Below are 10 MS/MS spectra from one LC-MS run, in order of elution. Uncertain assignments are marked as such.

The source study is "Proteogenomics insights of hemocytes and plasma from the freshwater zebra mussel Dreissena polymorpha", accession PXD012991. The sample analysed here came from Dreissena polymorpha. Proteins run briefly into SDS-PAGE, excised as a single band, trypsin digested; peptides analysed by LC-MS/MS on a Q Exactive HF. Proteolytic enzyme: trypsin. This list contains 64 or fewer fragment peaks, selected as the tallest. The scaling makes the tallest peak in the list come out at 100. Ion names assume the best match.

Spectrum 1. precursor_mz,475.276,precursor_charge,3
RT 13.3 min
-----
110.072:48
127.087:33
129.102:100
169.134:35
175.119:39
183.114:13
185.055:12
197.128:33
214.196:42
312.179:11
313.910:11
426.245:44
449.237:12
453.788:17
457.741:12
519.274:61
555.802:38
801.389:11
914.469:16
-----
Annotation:
m/z 175.119: y1 +R
m/z 312.179: y2 +H
m/z 449.237: y3 +H
m/z 801.389: y6 +NTH
m/z 914.469: y7 +I
m/z 457.741: y7++
m/z 555.802: y9++ +PV
m/z 183.114: b2-NH3
m/z 197.128: b4-NH3++
m/z 110.072: imm. H
Proposed sequence: KAIPVINTHHHR as its M+1 isotope
How sure: confident, 99%
Close rivals: none found
Mods: none; Calculated monoisotopic mass: 1421.8004 Da; Bonds covered: 6 of 11; Neutral mass: 1422.806 Da (M+1 peak); Order taken from the database: K1-I3, P4-V5, N7-H9

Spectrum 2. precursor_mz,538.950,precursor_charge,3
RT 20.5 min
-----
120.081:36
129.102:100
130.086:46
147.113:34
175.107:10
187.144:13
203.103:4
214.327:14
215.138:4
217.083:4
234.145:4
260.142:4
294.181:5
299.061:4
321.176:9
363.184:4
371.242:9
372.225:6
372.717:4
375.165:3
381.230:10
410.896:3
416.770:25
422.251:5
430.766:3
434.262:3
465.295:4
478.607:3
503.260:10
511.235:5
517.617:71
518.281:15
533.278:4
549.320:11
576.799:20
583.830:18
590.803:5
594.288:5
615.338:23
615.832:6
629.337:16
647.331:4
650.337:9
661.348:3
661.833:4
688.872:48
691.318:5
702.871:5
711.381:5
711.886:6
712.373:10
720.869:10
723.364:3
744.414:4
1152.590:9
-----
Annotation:
m/z 147.113: y1 +K
m/z 234.145: y2 +S
m/z 321.176: y3 +S
m/z 434.262: y4 +I
m/z 650.337: y6 +SE
m/z 1152.590: y11
m/z 576.799: y11++
m/z 203.103: b2 +TT
m/z 647.331: b12++
m/z 129.102: y1-H2O
m/z 130.086: y1-NH3
m/z 175.107: a2
m/z 375.165: internal-PGGY
m/z 503.260: internal-PGGYK
Proposed sequence: TTMKPGGYKSEISSK as its M+1 isotope
How sure: confident, 99%
Close rivals: none found
Mods: none; Calculated monoisotopic mass: 1612.8131 Da; Bonds covered: 7 of 14; Neutral mass: 1613.828 Da (M+1 peak); Order taken from the database: M3-K4, P5-K9, S10-E11

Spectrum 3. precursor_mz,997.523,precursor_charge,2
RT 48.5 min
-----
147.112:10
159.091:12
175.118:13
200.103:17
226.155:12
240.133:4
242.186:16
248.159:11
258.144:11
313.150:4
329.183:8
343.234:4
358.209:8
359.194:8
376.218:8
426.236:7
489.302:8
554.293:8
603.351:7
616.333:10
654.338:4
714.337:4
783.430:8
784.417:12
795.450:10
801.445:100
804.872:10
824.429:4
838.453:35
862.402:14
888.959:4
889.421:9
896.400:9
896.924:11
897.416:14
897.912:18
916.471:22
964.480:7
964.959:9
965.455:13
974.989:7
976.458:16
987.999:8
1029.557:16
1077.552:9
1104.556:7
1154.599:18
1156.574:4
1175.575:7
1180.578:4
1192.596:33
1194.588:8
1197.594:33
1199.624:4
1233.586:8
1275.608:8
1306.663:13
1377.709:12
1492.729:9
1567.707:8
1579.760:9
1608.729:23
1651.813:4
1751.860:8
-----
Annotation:
m/z 147.112: y1 +K
m/z 248.159: y2 +T
m/z 376.218: y3 +Q
m/z 489.302: y4 +L
m/z 603.351: y5 +N
m/z 801.445: y7 +PT
m/z 916.471: y8 +D
m/z 1029.557: y9 +L
m/z 1306.663: y11 +NY
m/z 1377.709: y12 +A
m/z 1492.729: y13 +D
m/z 1579.760: y14 +S
m/z 1751.860: y16 +TA
m/z 242.186: b2 +LK
m/z 343.234: b3 +T
m/z 616.333: b6 +ASD
m/z 964.480: b9 +ANY
m/z 1077.552: b10 +L
m/z 1192.596: b11 +D
m/z 358.209: y3-H2O
m/z 359.194: y3-NH3
m/z 783.430: y7-H2O
m/z 784.417: y7-NH3
m/z 1175.575: b11-NH3
m/z 987.999: p-H2O++
m/z 313.150: internal-PTN
m/z 329.183: internal-TNL
m/z 426.236: internal-PTNL
m/z 554.293: internal-PTNLQ
Proposed sequence: LKTASDANYLDPTNLQTK as its M+1 isotope
How sure: confident, 99%
Close rivals: none found
Mods: none; Calculated monoisotopic mass: 1992.0164 Da; Bonds covered: 14 of 17; Neutral mass: 1993.031 Da (M+1 peak); Order taken from the database: L1-K2, N8-Y9, P12-T13

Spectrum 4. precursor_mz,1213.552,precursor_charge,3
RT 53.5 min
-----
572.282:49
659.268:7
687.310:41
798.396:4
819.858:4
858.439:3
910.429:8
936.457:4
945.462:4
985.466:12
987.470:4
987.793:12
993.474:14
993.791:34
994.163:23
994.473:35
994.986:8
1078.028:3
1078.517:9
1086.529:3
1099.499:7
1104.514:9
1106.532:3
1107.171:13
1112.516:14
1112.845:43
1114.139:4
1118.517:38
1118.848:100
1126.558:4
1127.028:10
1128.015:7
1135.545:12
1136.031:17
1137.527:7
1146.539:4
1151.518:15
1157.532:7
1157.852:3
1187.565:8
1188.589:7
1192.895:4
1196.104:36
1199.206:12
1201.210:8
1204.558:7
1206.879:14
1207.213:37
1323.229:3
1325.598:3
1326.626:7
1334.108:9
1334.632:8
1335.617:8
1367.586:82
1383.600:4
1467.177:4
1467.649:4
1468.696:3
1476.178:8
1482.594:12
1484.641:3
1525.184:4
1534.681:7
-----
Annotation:
m/z 572.282: y4
m/z 687.310: y5 +D
m/z 1367.586: y11
m/z 1482.594: y12 +D
m/z 819.858: y13++ +R
m/z 1118.517: y27+++
m/z 659.268: b6
m/z 1078.028: b18++
m/z 1135.545: b19++ +D
m/z 1127.028: b19-NH3++
m/z 1467.177: b25-NH3++
m/z 1206.879: p-H2O+++
m/z 1207.213: p-NH3+++
m/z 1118.848: y27+++ isotope
Proposed sequence: APDPYDSYPPPRPRPYERDPYAAYDDYYAR as its M+2 isotope
How sure: possible, 60%
Close rivals: anything else, possible, 40%
Neutral mass: 3637.634 Da (M+2 peak)

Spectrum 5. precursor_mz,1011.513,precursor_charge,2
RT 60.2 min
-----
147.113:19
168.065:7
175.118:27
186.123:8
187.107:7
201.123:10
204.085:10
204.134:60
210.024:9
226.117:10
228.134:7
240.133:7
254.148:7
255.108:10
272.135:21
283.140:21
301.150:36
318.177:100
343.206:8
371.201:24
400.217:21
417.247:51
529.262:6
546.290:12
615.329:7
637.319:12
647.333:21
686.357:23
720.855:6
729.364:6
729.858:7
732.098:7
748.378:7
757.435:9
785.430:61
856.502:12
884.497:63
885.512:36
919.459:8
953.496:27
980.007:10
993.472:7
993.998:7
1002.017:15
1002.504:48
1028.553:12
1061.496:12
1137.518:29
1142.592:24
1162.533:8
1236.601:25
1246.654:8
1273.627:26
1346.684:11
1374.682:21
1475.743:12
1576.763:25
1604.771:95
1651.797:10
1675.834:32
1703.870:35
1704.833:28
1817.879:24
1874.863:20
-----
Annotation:
m/z 147.113: y1 +K
m/z 204.134: y2 +G
m/z 318.177: y3 +N
m/z 417.247: y4 +V
m/z 546.290: y5 +E
m/z 647.333: y6 +T
m/z 748.378: y7 +T
m/z 993.472: y9 +NM
m/z 1137.518: y11 +GS
m/z 1236.601: y12 +V
m/z 953.496: y18++
m/z 272.135: b2 +DR
m/z 371.201: b3 +V
m/z 615.329: b5 +PF
m/z 686.357: b6 +A
m/z 785.430: b7 +V
m/z 884.497: b8 +V
m/z 1028.553: b10 +GS
m/z 1142.592: b11 +N
m/z 1273.627: b12 +M
m/z 637.319: b12++
m/z 1374.682: b13 +T
m/z 1475.743: b14 +T
m/z 1604.771: b15 +E
m/z 1817.879: b17 +VN
m/z 186.123: y2-H2O
m/z 187.107: y2-NH3
m/z 301.150: y3-NH3
m/z 400.217: y4-NH3
m/z 529.262: y5-NH3
m/z 255.108: b2-NH3
m/z 729.364: b14-H2O++
m/z 729.858: b14-NH3++
m/z 343.206: a3
m/z 757.435: a7
m/z 856.502: a8
m/z 1346.684: a13
m/z 1002.504: p-NH3++
Proposed sequence: DRVPFAVVGSNMTTEVNGK as its M+1 isotope
How sure: confident, 99%
Close rivals: none found
Mods: none; Calculated monoisotopic mass: 2020.0048 Da; Bonds covered: 16 of 18; Neutral mass: 2021.011 Da (M+1 peak); Order taken from the database: P4-F5, G9-S10

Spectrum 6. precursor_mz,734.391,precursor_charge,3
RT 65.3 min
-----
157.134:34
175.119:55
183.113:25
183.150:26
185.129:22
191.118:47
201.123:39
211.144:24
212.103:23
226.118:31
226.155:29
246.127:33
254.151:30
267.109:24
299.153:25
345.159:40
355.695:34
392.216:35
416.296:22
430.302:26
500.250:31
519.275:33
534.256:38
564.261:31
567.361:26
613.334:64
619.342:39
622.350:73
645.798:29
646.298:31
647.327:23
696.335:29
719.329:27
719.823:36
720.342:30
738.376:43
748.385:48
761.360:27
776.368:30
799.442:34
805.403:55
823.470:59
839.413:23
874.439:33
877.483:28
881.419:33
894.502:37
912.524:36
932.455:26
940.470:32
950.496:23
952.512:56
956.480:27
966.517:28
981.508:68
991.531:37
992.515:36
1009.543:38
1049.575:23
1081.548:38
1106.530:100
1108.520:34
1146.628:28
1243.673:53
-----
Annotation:
m/z 430.302: y4
m/z 567.361: y5 +H
m/z 877.483: y7 +FY
m/z 991.531: y8 +N
m/z 500.250: b4
m/z 613.334: b5 +L
m/z 355.695: b6++ +P
m/z 823.470: b7 +L
m/z 952.512: b8 +E
m/z 1081.548: b9 +E
m/z 201.123: a2
Proposed sequence: IDRDLPLEEQNFYHGLLK as its M+1 isotope
How sure: confident, 98%
Close rivals: none found
Mods: none; Calculated monoisotopic mass: 2199.1324 Da; Bonds covered: 10 of 17; Neutral mass: 2200.151 Da (M+1 peak); Order taken from the database: I1-D4, F12-Y13, G15-K18

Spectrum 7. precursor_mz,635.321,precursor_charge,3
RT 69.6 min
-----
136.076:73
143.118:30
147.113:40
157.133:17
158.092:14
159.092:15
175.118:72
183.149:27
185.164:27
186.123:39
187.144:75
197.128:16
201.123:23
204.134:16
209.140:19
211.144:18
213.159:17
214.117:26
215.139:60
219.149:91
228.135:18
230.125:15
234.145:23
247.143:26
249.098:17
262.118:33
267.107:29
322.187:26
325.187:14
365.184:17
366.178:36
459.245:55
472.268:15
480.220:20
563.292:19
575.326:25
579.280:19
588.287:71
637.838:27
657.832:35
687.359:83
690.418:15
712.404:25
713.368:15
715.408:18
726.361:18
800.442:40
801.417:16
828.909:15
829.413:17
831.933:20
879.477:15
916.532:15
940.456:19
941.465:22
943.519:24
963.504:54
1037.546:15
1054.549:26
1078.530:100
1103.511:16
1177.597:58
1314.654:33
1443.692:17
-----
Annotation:
m/z 175.118: y1 +R
m/z 322.187: y2 +F
m/z 459.245: y3 +H
m/z 230.125: y3++
m/z 588.287: y4 +E
m/z 687.359: y5 +V
m/z 800.442: y6 +L
m/z 963.504: y7 +Y
m/z 1078.530: y8 +D
m/z 1177.597: y9 +V
m/z 1314.654: y10 +H
m/z 657.832: y10++
m/z 1443.692: y11 +E
m/z 828.909: y13++ +NV
m/z 247.143: b2 +VF
m/z 726.361: b6
m/z 940.456: b8 +VD
m/z 1103.511: b9 +Y
m/z 158.092: y1-NH3
m/z 219.149: a2
m/z 185.164: internal-LV-CO
m/z 186.123: internal-NV-CO
m/z 213.159: internal-LV
m/z 214.117: internal-NV
m/z 249.098: internal-EH-H2O
m/z 262.118: internal-FN
m/z 267.107: internal-EH
m/z 366.178: internal-VEH
m/z 480.220: internal-NVEH
m/z 136.076: imm. Y
m/z 829.413: y13++ isotope
m/z 941.465: b8 isotope
Proposed sequence: VFNVEHVDYLVEHFR as its M+1 isotope
How sure: confident, 99%
Close rivals: none found
Mods: none; Calculated monoisotopic mass: 1901.9424 Da; Bonds covered: 12 of 14; Neutral mass: 1902.941 Da (M+1 peak); Order taken from the database: V1-F2, N3-V4

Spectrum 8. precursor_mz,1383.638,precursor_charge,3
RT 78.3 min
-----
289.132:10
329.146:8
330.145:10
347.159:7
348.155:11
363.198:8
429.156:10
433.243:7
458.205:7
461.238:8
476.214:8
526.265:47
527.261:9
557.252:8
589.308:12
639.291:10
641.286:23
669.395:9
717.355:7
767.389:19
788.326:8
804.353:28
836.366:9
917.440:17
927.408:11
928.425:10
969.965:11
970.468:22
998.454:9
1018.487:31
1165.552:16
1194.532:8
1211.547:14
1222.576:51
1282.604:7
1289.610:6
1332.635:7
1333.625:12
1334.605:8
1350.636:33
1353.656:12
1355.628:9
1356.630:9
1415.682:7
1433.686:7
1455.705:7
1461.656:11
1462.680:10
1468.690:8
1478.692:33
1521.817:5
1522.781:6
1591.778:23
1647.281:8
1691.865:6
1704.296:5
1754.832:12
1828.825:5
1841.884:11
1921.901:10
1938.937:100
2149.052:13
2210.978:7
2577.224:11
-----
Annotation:
m/z 363.198: y3 +TSR
m/z 526.265: y4 +Y
m/z 641.286: y5 +D
m/z 804.353: y6 +Y
m/z 917.440: y7 +L
m/z 1018.487: y8 +T
m/z 1165.552: y9 +F
m/z 1222.576: y10 +G
m/z 1350.636: y11 +Q
m/z 1478.692: y12 +Q
m/z 1591.778: y13 +L
m/z 1754.832: y14 +Y
m/z 1841.884: y15 +S
m/z 1938.937: y16 +P
m/z 969.965: y16++
m/z 2149.052: y18 +PI
m/z 2577.224: y22
m/z 1468.690: y25++ +AC[Carbamidomethyl]K
m/z 1647.281: y29++
m/z 347.159: b4
m/z 1211.547: b12
m/z 1332.635: y11-H2O
m/z 1333.625: y11-NH3
m/z 1461.656: y12-NH3
m/z 1921.901: y16-NH3
m/z 329.146: b4-H2O
m/z 476.214: b5-H2O
m/z 836.366: b8-H2O
m/z 1194.532: b12-NH3
m/z 289.132: internal-C[Carbamidomethyl]K
m/z 330.145: internal-PSY-H2O
m/z 348.155: internal-PSY
m/z 429.156: internal-PNGC[Carbamidomethyl]
m/z 461.238: internal-IPSY
m/z 639.291: internal-PNGC[Carbamidomethyl]PI
m/z 717.355: internal-PSYLQQ
m/z 970.468: y16++ isotope
Proposed sequence: TSGTFSC[Carbamidomethyl]LGSNVAC[Carbamidomethyl]KPNGC[Carbamidomethyl]PIPSYLQQGFTLYDYTSR as its M+2 isotope
How sure: possible, 55%
Close rivals: TSGTFSC[Carbamidomethyl]LGSNVAC[Carbamidomethyl]KPN[Deamidated]GC[Carbamidomethyl]PIPSYLQQGFTLYDYTSR as its M+1 isotope, possible, 40%
The 1 Da shift has two readings: isotope or deamidation.
Neutral mass: 4147.892 Da (M+2 peak)

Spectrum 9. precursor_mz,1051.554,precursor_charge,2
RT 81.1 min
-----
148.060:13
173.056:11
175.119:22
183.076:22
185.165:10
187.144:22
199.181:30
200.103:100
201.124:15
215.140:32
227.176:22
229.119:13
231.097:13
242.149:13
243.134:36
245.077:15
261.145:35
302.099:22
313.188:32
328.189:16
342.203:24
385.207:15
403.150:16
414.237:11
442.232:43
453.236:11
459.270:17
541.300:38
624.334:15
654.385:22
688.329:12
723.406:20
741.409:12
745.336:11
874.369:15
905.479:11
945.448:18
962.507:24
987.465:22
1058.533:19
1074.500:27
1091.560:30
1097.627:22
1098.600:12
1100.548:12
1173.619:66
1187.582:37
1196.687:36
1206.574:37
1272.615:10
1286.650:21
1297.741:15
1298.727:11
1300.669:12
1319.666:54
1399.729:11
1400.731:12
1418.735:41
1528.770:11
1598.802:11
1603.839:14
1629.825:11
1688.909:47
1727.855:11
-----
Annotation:
m/z 148.060: y1 +E
m/z 261.145: y2 +L
m/z 200.103: b2 +AQ
m/z 313.188: b3 +I
m/z 442.232: b4 +E
m/z 541.300: b5 +V
m/z 654.385: b6 +L
m/z 741.409: b7 +S
m/z 1097.627: b10 +LKD
m/z 1196.687: b11 +V
m/z 1297.741: b12 +T
m/z 1727.855: b16
m/z 243.134: y2-H2O
m/z 183.076: b2-NH3
m/z 723.406: b7-H2O
m/z 414.237: a4
m/z 302.099: internal-EGD
m/z 342.203: internal-IEV
m/z 403.150: internal-TEGD
Proposed sequence: AQIEVLSLKDVTEGDELLE as its M+1 isotope
How sure: confident, 99%
Close rivals: none found
Mods: none; Calculated monoisotopic mass: 2100.0838 Da; Bonds covered: 12 of 18; Neutral mass: 2101.093 Da (M+1 peak); Order taken from the database: A1-Q2, L8-D10, E13-E16

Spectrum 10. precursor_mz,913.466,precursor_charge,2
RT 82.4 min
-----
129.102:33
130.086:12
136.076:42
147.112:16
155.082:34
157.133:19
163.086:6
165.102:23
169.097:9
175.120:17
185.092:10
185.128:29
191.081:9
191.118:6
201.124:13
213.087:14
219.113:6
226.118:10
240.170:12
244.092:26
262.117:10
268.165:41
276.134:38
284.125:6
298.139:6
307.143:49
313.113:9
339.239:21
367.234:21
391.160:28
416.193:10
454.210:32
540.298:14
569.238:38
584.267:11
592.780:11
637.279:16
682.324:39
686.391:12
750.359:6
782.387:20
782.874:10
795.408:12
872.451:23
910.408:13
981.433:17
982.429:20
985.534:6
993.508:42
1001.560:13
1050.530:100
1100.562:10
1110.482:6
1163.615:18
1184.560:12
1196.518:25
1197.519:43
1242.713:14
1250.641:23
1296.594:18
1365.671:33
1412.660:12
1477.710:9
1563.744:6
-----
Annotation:
m/z 147.112: y1 +K
m/z 307.143: y2 +C[Carbamidomethyl]
m/z 454.210: y3 +F
m/z 569.238: y4 +D
m/z 682.324: y5 +L
m/z 795.408: y6 +I
m/z 993.508: y8 +PT
m/z 1050.530: y9 +G
m/z 1163.615: y10 +L
m/z 1250.641: y11 +S
m/z 1365.671: y12 +D
m/z 185.128: b2 +LA
m/z 129.102: y1-H2O
m/z 130.086: y1-NH3
m/z 157.133: a2
m/z 268.165: internal-LGP
m/z 391.160: internal-FQD
Proposed sequence: LAFQDSLGPTILDFC[Carbamidomethyl]K as its M+1 isotope
How sure: confident, 99%
Close rivals: none found
Mods: carbamidomethylation on C15; Calculated monoisotopic mass: 1823.9128 Da; Bonds covered: 12 of 15; Neutral mass: 1824.917 Da (M+1 peak); Order taken from the database: L1-A2, F3-Q4, P9-T10